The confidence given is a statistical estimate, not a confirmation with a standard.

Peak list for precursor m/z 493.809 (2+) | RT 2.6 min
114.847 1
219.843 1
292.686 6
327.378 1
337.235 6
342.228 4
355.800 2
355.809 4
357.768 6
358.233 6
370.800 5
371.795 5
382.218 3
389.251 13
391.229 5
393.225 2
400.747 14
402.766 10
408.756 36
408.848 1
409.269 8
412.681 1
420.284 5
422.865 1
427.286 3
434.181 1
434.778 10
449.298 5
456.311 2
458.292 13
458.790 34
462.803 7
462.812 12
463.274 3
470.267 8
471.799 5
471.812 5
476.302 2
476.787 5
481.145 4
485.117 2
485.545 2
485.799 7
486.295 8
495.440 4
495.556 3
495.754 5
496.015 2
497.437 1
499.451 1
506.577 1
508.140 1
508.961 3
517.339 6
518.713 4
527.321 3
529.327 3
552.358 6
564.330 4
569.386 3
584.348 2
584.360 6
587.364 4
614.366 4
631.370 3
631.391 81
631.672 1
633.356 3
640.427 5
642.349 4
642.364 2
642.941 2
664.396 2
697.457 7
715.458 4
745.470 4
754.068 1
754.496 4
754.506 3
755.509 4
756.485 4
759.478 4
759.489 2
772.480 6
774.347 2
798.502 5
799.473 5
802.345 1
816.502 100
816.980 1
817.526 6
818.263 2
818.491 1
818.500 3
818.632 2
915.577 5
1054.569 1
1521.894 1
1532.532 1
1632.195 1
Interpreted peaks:
389.25  y3
517.34  y4
631.39  y5
759.48  y6
816.50  y7
408.76  y7 2+
915.58  y8
458.29  y8 2+
470.27  b5
614.37  y5-NH3
798.50  y7-H2O
799.47  y7-NH3
Rank 1: AVGKNKRLT [very strong, 99%]
Calculated monoisotopic mass: 985.6033 Da | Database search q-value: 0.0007 | Protein match: Small ribosomal subunit protein eS1 (Rps3a, P97351) | Protein positions: 2-10 | Precursor neutral mass: 985.603 Da

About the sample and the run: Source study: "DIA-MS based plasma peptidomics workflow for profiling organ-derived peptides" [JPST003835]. Sample species: Mus musculus. Undigested sample; no protease applied. The spectra were recorded on timsTOF HT.